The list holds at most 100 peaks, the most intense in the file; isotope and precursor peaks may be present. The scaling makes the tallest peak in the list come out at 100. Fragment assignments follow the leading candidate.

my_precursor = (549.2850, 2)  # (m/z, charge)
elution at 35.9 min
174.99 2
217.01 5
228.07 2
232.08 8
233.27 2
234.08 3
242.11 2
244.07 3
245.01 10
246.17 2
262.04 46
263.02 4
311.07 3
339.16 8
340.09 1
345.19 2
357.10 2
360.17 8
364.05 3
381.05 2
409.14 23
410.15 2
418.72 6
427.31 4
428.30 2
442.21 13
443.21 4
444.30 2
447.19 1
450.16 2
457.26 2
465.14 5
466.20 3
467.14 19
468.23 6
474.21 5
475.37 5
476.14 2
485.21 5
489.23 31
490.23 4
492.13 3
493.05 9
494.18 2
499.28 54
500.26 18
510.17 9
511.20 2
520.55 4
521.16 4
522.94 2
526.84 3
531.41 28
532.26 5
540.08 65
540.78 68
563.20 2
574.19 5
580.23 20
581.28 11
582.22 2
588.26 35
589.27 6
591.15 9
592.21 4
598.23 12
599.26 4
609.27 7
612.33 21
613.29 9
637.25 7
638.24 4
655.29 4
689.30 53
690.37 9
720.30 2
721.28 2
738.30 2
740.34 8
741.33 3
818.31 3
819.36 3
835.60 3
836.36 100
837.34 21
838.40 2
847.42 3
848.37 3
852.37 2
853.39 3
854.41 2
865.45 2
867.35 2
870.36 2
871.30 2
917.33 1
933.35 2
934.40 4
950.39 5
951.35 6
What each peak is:
234.08 a2
244.07 b2-H2O
245.01 b2-NH3
262.04 b2
360.17 y3
381.05 a3
409.14 b3
410.15 b3 isotope
489.23 y4
490.23 y4 isotope
492.13 b4-H2O
493.05 b4-NH3
494.18 b4-NH3 isotope
510.17 b4
511.20 b4 isotope
540.08 parent-H2O++
588.26 y5
589.27 y5 isotope
591.15 b5-H2O
609.27 b5
689.30 y6
690.37 y6 isotope
738.30 b6
818.31 y7-H2O
836.36 y7
837.34 y7 isotope
934.40 b8-NH3
950.39 y8
951.35 b8
Proposed peptides:
1) FNFTVENVK	high
Molecular formula: C51H76N12O15 | Precursor error: +0.1 ppm | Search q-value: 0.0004 | Measured neutral mass: 1096.555 Da

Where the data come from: Experimental condition: run type: standard; material: synthetic tryptic peptide pool. The instrument was Orbitrap Fusion ETD, and the fragmentation method was CID. Fragments were measured at unit resolution, so match them within 0.5 m/z. Material: synthetic peptides.